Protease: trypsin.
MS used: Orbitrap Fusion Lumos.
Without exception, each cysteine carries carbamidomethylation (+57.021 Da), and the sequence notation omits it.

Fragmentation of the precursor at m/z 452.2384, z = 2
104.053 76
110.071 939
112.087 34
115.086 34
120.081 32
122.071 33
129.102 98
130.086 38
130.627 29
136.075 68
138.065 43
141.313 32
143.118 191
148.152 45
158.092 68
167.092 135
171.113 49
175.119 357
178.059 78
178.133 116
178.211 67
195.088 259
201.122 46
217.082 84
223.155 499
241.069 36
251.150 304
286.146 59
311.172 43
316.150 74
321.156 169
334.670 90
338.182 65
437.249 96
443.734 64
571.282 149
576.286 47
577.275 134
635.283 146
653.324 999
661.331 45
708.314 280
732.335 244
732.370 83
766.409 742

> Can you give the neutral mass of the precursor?
By the relation M = (m/z − 1.00728) × 2, M is 902.462 Da.

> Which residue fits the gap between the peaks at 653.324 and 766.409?
Gap: 113.085 | Match: leucine or isoleucine (L/I) | Residue mass: 113.084

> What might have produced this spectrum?
* HLSEVYR (confidence 99%)

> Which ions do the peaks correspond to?
175.119: y1
437.249: y3
653.324: y5
766.409: y6
251.150: b2
338.182: b3
158.092: y1-NH3
321.156: y2-NH3
223.155: a2
201.122: int. LS
217.082: int. SE
316.150: int. SEV
110.071: imm H
112.087: imm R-NH3
136.075: imm Y

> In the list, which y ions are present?
y1, y3, y5 and y6.

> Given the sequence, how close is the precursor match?
m/z (calc) = 452.2378; error = +1.4 ppm.